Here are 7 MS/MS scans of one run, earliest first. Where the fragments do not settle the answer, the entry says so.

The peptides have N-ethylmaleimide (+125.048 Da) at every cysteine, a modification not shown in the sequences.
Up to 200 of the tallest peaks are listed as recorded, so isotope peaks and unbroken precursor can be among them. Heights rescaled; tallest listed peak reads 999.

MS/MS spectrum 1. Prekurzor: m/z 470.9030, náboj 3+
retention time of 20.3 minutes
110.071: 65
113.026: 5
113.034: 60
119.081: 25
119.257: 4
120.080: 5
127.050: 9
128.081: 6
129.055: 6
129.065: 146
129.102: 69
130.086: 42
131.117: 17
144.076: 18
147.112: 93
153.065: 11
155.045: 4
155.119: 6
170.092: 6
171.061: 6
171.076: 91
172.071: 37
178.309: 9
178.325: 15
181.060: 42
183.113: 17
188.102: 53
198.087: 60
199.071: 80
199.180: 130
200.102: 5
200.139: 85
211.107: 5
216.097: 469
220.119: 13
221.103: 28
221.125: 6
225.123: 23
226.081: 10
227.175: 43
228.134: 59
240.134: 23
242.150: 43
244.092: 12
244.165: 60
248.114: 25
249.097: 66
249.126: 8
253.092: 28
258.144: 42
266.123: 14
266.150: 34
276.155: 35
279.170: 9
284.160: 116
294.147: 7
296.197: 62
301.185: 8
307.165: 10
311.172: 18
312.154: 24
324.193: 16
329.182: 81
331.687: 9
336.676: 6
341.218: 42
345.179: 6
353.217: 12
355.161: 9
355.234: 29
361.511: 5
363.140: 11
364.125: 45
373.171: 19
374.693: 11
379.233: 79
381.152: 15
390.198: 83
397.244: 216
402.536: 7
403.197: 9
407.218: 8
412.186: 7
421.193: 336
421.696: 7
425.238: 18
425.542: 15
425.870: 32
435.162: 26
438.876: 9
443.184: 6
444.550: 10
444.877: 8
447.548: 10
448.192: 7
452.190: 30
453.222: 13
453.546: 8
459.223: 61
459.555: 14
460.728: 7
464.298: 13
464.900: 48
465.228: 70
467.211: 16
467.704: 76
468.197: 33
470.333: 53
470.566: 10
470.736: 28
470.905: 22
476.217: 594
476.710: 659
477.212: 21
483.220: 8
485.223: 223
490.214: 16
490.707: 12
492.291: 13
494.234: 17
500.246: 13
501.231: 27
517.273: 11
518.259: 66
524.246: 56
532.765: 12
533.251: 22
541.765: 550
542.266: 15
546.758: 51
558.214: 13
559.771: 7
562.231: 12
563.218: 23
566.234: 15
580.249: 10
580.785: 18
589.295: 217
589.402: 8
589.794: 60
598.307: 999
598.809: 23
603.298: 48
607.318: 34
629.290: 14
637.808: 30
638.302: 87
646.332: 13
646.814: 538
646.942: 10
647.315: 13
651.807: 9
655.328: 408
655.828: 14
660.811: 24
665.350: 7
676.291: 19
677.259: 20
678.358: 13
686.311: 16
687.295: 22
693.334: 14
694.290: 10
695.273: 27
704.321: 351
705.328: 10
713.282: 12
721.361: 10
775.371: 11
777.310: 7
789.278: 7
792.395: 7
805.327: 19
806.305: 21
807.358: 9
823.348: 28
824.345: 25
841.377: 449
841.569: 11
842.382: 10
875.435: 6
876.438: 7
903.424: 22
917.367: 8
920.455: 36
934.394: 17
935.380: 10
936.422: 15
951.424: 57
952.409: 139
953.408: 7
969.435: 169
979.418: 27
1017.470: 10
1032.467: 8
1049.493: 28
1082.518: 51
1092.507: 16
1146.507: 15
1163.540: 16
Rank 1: TNLIQHDAQNEK
Posterior probability: 99%
Modified residues: none; Formula: C58H95N19O22; Intensity explained: 73%; Neutral mass: 1409.687 Da
Explained peaks: imm H 110.071 | y1-18 129.102 | y1-17 130.086 | y1 147.112 | a2 188.102 | b2-18 198.087 | b2-17 199.071 | internal-LI-28 199.180 | internal-AQ 200.102 | internal-NL-28 200.139 | b2 216.097 | internal-NE-18 226.081 | internal-LI 227.175 | internal-NL 228.134 | internal-IQ 242.150 | internal-NE 244.092 | internal-HD 253.092 | y2-18 258.144 | internal-QH 266.123 | y2 276.155 | a3 301.185 | b3-18 311.172 | b3-17 312.154 | b3 329.182 | internal-NLI 341.218 | internal-LIQ 355.234 | y9(3+) 361.511 | y3-17 373.171 | internal-QHD 381.152 | y3 390.198 | b7-17(2+) 403.197 | y7-18(2+) 412.186 | y7(2+) 421.193 | y7(2+) isotope 421.696 | b4-17 425.238 | internal-QHDA 452.190 | p-18(3+) 464.900 | p-17(3+) 465.228 | p(3+) 470.905 | y8-18(2+) 476.217 | y8-17(2+) 476.710 | y8-17(2+) isotope 477.212 | y8(2+) 485.223 | internal-LIQH 492.291 | internal-IQHD 494.234 | y4-18 500.246 | y4-17 501.231 | y4 518.259 | y9-18(2+) 532.765 | y9-17(2+) 533.251 | y9(2+) 541.765 | y9(2+) isotope 542.266 | y5 589.295 | y10(2+) 598.307 | y10(2+) isotope 598.809 | y11-17(2+) 646.814 | y11-17(2+) isotope 647.315 | y11(2+) 655.328 | y11(2+) isotope 655.828 | y6-18 686.311 | y6-17 687.295 | y6 704.321 | y6 isotope 705.328 | y7 841.377 | y7 isotope 842.382 | b8-18 875.435 | y8-18 951.424 | y8-17 952.409 | y8-17 isotope 953.408 | y8 969.435 | y9 1082.518

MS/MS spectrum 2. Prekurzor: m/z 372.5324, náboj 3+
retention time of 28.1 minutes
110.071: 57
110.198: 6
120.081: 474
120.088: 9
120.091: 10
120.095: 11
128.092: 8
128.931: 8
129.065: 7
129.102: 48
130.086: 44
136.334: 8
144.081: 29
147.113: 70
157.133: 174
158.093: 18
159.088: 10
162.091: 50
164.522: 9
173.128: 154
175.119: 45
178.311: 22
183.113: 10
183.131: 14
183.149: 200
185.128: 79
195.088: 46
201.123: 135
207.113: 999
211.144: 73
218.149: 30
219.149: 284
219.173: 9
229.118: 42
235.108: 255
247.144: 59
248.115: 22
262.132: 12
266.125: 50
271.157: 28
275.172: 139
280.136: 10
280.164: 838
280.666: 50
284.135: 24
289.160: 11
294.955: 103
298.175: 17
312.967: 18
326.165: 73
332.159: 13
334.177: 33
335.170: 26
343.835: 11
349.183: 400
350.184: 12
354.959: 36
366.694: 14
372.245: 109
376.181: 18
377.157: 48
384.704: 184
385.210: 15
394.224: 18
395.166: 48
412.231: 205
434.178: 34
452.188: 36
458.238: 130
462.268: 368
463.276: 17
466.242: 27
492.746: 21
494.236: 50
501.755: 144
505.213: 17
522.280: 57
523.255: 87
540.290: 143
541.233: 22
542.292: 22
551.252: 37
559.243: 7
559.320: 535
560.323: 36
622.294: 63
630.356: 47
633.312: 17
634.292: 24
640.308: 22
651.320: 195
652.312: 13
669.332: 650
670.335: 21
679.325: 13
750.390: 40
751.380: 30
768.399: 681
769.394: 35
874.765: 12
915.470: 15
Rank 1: ISFVEQHGAK
Posterior probability: 99%
Modified residues: none; Formula: C50H78N14O15; Intensity explained: 58%; From protein: BY PROTMAP: gi|472584917|gb|EMS22492.1| quinone oxidoreductase [Rhodosporidium toruloides NP11] gi|647400947|emb|CDR46817.1| RHTO0S13e02190g1_1 [Rhodosporidium toruloides] (FGENESH: predicted gene_16.148, A0A0K3CVC2); Species: Rhodotorula toruloides; Neutral mass: 1114.575 Da
Explained peaks: imm H 110.071 | imm F 120.081 | internal-GA 129.065 | y1-18 129.102 | y1-17 130.086 | y1 147.113 | a2 173.128 | b2-18 183.113 | internal-HG 195.088 | b2 201.123 | internal-SF-28 207.113 | y2 218.149 | internal-FV-28 219.149 | internal-VE 229.118 | internal-SF 235.108 | internal-FV 247.144 | y5-17(2+) 262.132 | internal-QH 266.125 | y3 275.172 | y6-18(2+) 326.165 | internal-SFV 334.177 | y6(2+) 335.170 | internal-EQH-18 377.157 | y7(2+) 384.704 | internal-EQH 395.166 | y4 412.231 | internal-EQHG 452.188 | y8(2+) 458.238 | y9-18(2+) 492.746 | internal-VEQH 494.236 | y9(2+) 501.755 | y5 540.290 | y6-18 651.320 | y6-17 652.312 | y6 669.332 | y6 isotope 670.335 | y7-18 750.390 | y7-17 751.380 | y7 768.399 | y8 915.470

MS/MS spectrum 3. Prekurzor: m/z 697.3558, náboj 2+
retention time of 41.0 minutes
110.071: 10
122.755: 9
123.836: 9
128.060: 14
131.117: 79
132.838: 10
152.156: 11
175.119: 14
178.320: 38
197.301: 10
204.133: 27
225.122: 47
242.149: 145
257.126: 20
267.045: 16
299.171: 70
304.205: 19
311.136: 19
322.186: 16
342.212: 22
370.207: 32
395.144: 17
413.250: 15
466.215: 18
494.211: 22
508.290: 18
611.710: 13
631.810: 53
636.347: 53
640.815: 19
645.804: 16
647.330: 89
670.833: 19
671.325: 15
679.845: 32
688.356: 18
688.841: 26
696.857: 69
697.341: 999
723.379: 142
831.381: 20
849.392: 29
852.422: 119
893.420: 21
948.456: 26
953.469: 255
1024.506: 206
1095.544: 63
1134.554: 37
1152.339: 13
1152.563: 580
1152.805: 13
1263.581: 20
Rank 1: LQGAATESGASVFR
Posterior probability: 99%
Modified residues: none; Formula: C59H96N18O21; Intensity explained: 53%; Neutral mass: 1392.697 Da
Explained peaks: y1 175.119 | b2-17 225.122 | b2 242.149 | internal-QGA 257.126 | b3 299.171 | y2 322.186 | a4 342.212 | b4 370.207 | y4 508.290 | y13-18(2+) 631.810 | y6 636.347 | y13(2+) 640.815 | p-18(2+) 688.356 | p-17(2+) 688.841 | y7 723.379 | y8 852.422 | y9 953.469 | y10 1024.506 | y11 1095.544 | y12-18 1134.554 | y12 1152.563

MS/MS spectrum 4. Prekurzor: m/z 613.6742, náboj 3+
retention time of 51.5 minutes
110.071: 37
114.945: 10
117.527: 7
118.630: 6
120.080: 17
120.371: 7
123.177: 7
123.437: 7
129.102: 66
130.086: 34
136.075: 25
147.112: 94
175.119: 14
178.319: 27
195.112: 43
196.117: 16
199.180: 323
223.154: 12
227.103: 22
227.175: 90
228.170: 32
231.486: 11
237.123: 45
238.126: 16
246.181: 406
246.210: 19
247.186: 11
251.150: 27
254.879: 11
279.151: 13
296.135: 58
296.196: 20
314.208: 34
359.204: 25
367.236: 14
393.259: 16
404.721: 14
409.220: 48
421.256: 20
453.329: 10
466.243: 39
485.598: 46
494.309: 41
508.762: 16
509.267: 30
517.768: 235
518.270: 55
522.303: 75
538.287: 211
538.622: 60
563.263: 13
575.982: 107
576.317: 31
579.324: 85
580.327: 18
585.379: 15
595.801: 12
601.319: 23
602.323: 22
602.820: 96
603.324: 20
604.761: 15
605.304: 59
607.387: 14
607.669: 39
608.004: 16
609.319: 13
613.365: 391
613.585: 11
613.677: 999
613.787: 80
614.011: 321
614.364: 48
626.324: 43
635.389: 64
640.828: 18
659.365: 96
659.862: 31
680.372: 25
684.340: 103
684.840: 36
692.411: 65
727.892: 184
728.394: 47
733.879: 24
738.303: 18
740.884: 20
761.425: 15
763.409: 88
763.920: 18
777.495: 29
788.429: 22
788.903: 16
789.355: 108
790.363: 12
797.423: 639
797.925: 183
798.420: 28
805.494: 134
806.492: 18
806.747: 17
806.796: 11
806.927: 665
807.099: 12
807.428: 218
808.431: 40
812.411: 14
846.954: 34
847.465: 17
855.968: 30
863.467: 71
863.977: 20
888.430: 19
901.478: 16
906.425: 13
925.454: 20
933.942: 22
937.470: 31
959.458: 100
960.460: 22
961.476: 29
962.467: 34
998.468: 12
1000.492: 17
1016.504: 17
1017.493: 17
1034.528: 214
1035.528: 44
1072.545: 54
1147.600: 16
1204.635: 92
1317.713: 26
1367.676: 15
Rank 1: LISAHLGIPEQYRDVK
Posterior probability: 98%
Modified residues: none; Formula: C83H135N23O24; Intensity explained: 76%; Neutral mass: 1838.001 Da
Explained peaks: imm H 110.071 | y1-18 129.102 | y1-17 130.086 | imm Y 136.075 | y1 147.112 | a2 199.180 | internal-HL-28 223.154 | internal-PE 227.103 | b2 227.175 | y2-18 228.170 | y2 246.181 | y2 isotope 247.186 | internal-HL 251.150 | internal-SAH 296.135 | b3-18 296.196 | b3 314.208 | b4-18 367.236 | y6(2+) 404.721 | internal-ISAH 409.220 | internal-HLGI 421.256 | a5 494.309 | y8-18(2+) 508.762 | y8(2+) 517.768 | y8(2+) isotope 518.270 | b5 522.303 | y14(3+) 538.287 | y14(3+) isotope 538.622 | y15(3+) 575.982 | y15(3+) isotope 576.317 | y10(2+) 602.820 | y10(2+) isotope 603.324 | p-18(3+) 607.669 | p-18(3+) isotope 608.004 | p(3+) 613.677 | p(3+) isotope 614.011 | b6 635.389 | y11(2+) 659.365 | y11(2+) isotope 659.862 | y5 680.372 | b7 692.411 | y12(2+) 727.892 | y12(2+) isotope 728.394 | y13(2+) 763.409 | a8 777.495 | b14-17(2+) 788.903 | internal-PEQYRD 789.355 | internal-PEQYRD isotope 790.363 | b14(2+) 797.423 | b14(2+) isotope 797.925 | b14(2+) 2nd isotope 798.420 | b8 805.494 | b8 isotope 806.492 | y14(2+) 806.927 | y14(2+) isotope 807.428 | b15(2+) 846.954 | y15(2+) 863.467 | y7 937.470 | y8-17 1017.493 | y8 1034.528 | y8 isotope 1035.528 | y10 1204.635 | y11 1317.713

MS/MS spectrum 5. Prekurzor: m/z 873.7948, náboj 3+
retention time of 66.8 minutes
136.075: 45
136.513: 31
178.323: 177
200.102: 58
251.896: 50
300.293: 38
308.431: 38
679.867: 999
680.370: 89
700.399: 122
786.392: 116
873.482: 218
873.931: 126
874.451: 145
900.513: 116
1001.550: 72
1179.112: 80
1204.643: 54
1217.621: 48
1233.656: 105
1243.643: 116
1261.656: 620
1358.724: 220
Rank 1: IQYRPVSAASSTPPYTSIPDVITR
Posterior probability: 60%
Runners-up: something unlisted - 40%
Neutral mass: 2618.363 Da
Explained peaks: imm Y 136.075 | b13(2+) 679.867 | b13(2+) isotope 680.370 | y6 700.399 | y8 900.513 | y9 1001.550 | a12 1233.656 | b12-18 1243.643 | b12 1261.656 | b13 1358.724

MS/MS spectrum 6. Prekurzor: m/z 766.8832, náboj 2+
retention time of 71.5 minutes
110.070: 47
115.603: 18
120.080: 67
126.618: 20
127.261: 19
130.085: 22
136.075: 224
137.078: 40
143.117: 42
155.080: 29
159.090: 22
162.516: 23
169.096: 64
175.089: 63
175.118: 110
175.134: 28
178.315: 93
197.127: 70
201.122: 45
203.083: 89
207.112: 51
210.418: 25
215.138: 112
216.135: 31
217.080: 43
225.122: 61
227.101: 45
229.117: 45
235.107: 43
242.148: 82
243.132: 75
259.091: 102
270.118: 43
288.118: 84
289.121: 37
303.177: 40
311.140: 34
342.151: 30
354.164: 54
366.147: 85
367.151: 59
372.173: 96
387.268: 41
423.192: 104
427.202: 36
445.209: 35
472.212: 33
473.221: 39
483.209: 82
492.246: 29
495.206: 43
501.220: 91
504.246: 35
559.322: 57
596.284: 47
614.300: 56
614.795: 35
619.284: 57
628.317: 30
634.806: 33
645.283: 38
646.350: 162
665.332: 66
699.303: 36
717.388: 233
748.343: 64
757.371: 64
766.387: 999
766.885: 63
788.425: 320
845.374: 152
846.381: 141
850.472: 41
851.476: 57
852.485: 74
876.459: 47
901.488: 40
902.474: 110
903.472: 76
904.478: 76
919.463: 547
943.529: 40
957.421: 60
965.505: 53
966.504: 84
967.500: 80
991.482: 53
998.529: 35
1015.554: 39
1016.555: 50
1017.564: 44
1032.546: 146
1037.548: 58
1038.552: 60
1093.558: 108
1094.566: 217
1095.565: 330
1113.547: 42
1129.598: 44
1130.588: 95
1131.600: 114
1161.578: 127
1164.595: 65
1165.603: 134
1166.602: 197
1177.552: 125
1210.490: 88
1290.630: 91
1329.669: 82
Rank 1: ELEEIMAASGDVIR
Posterior probability: 99%
Modified residues: none; Formula: C64H109N17O24S; Intensity explained: 28%; Neutral mass: 1531.752 Da
Explained peaks: y1 175.118 | a2 215.138 | b2-18 225.122 | b2 243.132 | b3-18 354.164 | b3 372.173 | y3 387.268 | internal-EIMA 445.209 | a4 473.221 | b4-18 483.209 | b4 501.220 | y5 559.322 | b5-18 596.284 | b5 614.300 | y6 646.350 | y7 717.388 | p(2+) 766.885 | y8 788.425 | y9 919.463 | y10 1032.546 | y11 1161.578 | y12 1290.630

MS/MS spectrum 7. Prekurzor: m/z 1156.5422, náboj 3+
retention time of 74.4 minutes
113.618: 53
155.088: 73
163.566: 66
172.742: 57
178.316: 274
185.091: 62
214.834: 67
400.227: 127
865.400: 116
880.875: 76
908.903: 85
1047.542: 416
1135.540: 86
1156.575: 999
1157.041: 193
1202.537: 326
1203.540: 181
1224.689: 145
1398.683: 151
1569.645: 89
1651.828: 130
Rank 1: IEQWTETRYPSFISPSM[Oxidation]PVPTSSEDWAPGR
Posterior probability: 60%
Runners-up: something unlisted - 40%
Neutral mass: 3466.605 Da
Explained peaks: y4 400.227 | y16(2+) 865.400 | y17(2+) 908.903 | y11 1202.537 | y11 isotope 1203.540 | y13 1398.683 | b13 1651.828

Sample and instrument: Organisms in this study: Yarrowia lipolytica and Rhodotorula toruloides. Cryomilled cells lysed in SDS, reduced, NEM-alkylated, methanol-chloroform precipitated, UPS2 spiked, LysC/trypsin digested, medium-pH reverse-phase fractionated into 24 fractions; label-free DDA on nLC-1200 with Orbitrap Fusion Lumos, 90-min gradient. Sample details: strain: IFO0880; material: cells; method: label-free data-dependent acquisition, Orbitrap Fusion Lumos. Protein digestion was performed with trypsin. Frag. method: HCD.